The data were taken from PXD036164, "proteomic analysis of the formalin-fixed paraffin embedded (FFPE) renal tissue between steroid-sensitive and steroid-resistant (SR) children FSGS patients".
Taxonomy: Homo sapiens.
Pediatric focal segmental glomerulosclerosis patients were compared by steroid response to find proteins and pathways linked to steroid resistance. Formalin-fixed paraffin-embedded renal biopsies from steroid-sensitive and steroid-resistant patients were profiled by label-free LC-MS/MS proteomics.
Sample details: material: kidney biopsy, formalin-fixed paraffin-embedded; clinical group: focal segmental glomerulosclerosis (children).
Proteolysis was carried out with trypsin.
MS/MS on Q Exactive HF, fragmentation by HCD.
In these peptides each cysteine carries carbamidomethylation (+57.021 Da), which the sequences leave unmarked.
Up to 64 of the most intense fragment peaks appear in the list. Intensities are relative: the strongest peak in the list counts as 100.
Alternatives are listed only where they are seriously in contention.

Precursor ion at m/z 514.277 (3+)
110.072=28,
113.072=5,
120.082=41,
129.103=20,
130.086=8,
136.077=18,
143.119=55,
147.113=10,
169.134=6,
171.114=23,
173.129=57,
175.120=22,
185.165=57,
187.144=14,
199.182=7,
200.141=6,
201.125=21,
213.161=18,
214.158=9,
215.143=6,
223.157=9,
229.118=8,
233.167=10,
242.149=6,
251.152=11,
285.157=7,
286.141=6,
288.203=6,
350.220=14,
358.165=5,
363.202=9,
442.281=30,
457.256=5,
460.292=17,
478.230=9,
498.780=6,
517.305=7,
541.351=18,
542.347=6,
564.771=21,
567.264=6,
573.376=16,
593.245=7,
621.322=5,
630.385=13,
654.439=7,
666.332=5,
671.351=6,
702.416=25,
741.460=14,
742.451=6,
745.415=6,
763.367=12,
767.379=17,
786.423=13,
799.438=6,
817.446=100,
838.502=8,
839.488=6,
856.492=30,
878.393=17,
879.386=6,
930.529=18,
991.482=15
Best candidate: TVVLHIDGLDDTSR [very strong, 99%]
Formula: C65H109N19O24; Share of listed intensity explained: 23%; Bond coverage: 9 of 13; Protein: Armadillo repeat-containing protein 1 (ARMC1, Q9NVT9); Protein positions: 144-157; Organism: Homo sapiens; Measured neutral mass: 1539.809 Da; Residues whose order the peaks leave open: T1-V2, G8-D10, T12-S13
Assigned peaks:
- a2, 173.129
- imm. H, 110.072
- y1, 175.120
- b2, 201.125
- y10++, 564.771
- y8, 878.393
- y9, 991.482
- int(VLH), 350.220
- y7, 763.367
- y3, 363.202
- y4, 478.230
- y11++, 621.322
Another precursor seems to contribute: AVDSLVPIGR (2+, m/z 513.81): b2 171.114, b3 286.141, y4 442.281, y5 541.351, y6 654.439, y8 856.492